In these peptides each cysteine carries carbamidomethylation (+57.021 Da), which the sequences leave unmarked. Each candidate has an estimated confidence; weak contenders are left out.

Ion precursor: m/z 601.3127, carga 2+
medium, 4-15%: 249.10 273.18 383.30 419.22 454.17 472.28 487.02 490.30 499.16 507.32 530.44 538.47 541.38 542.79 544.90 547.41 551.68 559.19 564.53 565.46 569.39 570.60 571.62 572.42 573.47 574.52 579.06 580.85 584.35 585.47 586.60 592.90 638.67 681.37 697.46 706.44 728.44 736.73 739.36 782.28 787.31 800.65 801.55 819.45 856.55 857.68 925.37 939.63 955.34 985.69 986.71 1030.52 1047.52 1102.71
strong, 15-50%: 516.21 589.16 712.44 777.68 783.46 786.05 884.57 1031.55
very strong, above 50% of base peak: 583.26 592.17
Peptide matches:
1. VAFTAEEAVEK(+8)	confident, 99%
Mods: a heavy SILAC label on K11 | Chemical formula: C47[13C]6H84N10[15N]2O19 | Precursor error: -0.8 ppm | Matched intensity: 54% | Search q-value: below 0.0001 | Organism: Staphylococcus aureus | Order taken from the database: E7-A8, V9-E10
Explained peaks: 592.17 is precursor-18^2 | 583.26 is y5 | 516.21 is y9^2 | 1031.55 is y9 | 783.46 is y7 | 884.57 is y8 | 712.44 is y6 | 584.35 is y5 13C | 507.32 is y9-18^2 | 542.79 is y10-18^2 | 819.45 is b8 | 490.30 is b5 | 383.30 is y3 | 565.46 is y5-18 | 419.22 is b4 | 1102.71 is y10 | 472.28 is b5-18 | 1047.52 is b10

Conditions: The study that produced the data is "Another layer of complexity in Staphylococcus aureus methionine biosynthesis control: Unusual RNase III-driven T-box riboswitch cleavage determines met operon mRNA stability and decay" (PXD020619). Organism of origin: Staphylococcus aureus subsp. aureus str. Newman. Digestion of the proteins employed trypsin. The data were collected using CID fragmentation. MS2 resolution: low (0.5 m/z tolerance).